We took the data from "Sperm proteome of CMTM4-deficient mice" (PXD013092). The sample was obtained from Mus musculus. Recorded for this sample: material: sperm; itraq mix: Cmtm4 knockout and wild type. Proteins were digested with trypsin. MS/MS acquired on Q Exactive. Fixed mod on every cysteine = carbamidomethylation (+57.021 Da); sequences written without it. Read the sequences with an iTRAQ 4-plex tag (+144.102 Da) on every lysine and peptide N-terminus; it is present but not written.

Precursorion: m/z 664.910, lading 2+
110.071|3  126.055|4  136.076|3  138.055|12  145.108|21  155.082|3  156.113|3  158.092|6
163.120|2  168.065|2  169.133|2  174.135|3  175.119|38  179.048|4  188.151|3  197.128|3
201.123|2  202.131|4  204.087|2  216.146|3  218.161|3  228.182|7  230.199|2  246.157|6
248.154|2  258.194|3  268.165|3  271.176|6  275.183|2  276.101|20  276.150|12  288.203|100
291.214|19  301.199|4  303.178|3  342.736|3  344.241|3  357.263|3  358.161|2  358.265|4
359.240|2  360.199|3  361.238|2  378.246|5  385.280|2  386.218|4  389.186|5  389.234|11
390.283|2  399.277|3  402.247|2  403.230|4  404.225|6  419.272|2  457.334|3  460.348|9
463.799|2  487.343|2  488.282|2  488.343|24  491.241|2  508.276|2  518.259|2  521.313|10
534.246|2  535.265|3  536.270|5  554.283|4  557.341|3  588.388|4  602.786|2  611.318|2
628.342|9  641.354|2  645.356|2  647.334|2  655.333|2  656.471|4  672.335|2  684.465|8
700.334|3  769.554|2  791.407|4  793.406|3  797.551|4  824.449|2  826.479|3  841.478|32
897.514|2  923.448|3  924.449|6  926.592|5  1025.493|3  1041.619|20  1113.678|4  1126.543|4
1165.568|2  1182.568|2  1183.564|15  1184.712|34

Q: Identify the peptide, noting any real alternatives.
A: AKPVLEDLR, almost certain

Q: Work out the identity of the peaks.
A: 175.119 -> y1 | 288.203 -> y2 | 403.230 -> y3 | 645.356 -> y5 | 841.478 -> y7 | 1113.678 -> y8 | 557.341 -> y8(2+) | 216.146 -> b1 | 488.343 -> b2 | 684.465 -> b4 | 342.736 -> b4(2+) | 797.551 -> b5 | 399.277 -> b5(2+) | 926.592 -> b6 | 463.799 -> b6(2+) | 1041.619 -> b7 | 521.313 -> b7(2+) | 158.092 -> y1-NH3 | 271.176 -> y2-NH3 | 824.449 -> y7-NH3 | 188.151 -> a1 | 460.348 -> a2 | 656.471 -> a4 | 769.554 -> a5 | 169.133 -> internal PV-CO | 197.128 -> internal PV | 358.161 -> internal LED | 554.283 -> internal PVLED | 145.108 -> intact tag

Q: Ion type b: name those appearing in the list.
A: b1, b2, b4, b5, b6 and b7.